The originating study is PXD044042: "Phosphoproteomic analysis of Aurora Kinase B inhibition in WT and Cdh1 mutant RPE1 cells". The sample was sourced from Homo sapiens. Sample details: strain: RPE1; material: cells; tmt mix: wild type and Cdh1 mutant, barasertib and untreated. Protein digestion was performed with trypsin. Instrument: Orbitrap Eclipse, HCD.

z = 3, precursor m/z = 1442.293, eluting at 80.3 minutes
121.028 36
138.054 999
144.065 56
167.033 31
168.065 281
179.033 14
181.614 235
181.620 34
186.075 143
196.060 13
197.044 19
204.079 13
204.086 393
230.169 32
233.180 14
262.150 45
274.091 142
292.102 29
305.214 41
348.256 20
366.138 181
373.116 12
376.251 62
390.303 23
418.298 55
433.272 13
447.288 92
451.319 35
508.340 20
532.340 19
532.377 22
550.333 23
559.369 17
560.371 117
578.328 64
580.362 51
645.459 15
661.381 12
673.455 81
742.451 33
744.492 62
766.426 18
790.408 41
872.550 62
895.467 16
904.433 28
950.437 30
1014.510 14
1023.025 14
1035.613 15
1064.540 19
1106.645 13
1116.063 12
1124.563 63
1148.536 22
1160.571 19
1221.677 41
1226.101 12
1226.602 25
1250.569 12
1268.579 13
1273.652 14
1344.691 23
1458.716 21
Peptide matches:
* (tmtpro)-LC(cam)PDC(cam)PLLAPLN(HexNAc5Hex6NeuAc1)DSR at M+1 (probable)
Backbone bonds with an ion: 8 of 14
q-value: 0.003
Measured neutral mass: 4323.857 Da (M+1 peak)
Assigned peaks: HexNAc fragment oxonium = 138.054, HexNAc fragment oxonium = 144.065, HexNAc-2H2O oxonium = 168.065, HexNAc-H2O oxonium = 186.075, HexNAc oxonium = 204.086, y2 = 262.150, NeuAc-H2O oxonium = 274.091, NeuAc oxonium = 292.102, tag ion = 305.214, HexHexNAc oxonium = 366.138, int(C(cam)PD) = 373.116, a1 = 390.303, b1 = 418.298, a2 = 550.333, b2 = 578.328, b4 = 790.408, b5 = 950.437, Y0++ = 1023.025, Y1++ = 1124.563, b7 = 1160.571, Y2++ = 1226.101, Y2++ 13C = 1226.602, b8 = 1273.652, b9 = 1344.691